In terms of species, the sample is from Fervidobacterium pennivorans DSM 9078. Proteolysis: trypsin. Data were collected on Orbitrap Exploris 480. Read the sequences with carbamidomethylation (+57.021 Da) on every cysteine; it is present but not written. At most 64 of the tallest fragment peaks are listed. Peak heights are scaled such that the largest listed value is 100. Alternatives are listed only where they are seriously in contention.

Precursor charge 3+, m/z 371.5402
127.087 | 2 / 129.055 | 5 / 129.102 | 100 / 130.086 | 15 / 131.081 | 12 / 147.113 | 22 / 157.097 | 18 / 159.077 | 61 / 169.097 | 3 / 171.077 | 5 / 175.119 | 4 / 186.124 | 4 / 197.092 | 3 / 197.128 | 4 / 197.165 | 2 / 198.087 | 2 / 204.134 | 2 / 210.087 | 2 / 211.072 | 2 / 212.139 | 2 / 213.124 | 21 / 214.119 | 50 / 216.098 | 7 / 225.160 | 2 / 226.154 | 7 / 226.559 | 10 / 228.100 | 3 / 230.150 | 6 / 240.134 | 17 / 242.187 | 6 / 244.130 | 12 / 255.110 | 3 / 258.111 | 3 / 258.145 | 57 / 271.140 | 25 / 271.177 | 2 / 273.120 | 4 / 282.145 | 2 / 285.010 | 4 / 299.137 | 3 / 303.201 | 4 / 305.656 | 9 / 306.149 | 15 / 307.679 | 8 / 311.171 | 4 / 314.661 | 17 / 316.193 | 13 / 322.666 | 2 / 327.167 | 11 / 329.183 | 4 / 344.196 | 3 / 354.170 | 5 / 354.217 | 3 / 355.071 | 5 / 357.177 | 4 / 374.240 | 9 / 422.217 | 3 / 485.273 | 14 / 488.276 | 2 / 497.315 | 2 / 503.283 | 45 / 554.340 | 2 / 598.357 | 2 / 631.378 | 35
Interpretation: HGGVAHGPKPR 0.90
Chemical formula: C48H77N19O12; Calculated mass: 1111.5999 Da; Precursor error: -1.0 ppm; Bond coverage: 6 of 10; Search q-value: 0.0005; Precursor neutral mass: 1111.599 Da; Order not fixed by the main ion series: G2-A5, K9-P10
What each peak is:
y1 175.119
b6-H2O++ 271.140
b8++ 357.177
b5 422.217
y10++ 488.276
y4 497.315
y5 554.340